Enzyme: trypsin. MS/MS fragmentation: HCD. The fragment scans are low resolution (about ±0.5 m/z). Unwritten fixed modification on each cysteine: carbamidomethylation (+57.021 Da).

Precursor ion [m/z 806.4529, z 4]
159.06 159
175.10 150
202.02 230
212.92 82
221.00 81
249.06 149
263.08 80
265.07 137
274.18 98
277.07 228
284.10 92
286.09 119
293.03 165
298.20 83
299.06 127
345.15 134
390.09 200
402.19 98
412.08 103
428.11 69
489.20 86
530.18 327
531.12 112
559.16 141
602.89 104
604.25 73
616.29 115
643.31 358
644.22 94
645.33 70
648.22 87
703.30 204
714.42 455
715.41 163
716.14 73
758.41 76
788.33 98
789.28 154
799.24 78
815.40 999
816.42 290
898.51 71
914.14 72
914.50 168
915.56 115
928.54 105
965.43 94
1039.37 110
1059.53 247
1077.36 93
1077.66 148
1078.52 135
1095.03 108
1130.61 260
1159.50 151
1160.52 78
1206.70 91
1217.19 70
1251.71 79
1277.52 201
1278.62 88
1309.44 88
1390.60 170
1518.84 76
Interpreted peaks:
175.10: y1
202.02: b2
345.15: y3
428.11: y4-H2O
530.18: y11(2+)
559.16: y5
616.29: y6
703.30: y7
799.24: y8-NH3
815.40: y16-NH3(2+) or y16-H2O(2+)
914.50: y9-NH3
915.56: y9-NH3+i
965.43: y19(2+)
1059.53: y11
1130.61: y12
1159.50: y22(2+)
1277.52: y13
1278.62: y13+i
1390.60: y14
1518.84: y15
Match: SNYELNAILFQLGIKKIFAGADLSGITGIR
Estimated confidence: confident
Mods: none
Elemental formula: C148H240N38O42
Theoretical neutral mass: 3221.7812 Da
Error: +0.4 ppm
Intensity explained: 42%
Order taken from the database: S1-N2, Y3-I8, L9-Q11, L12-K15, G20-L23, I26-T27, G28-I29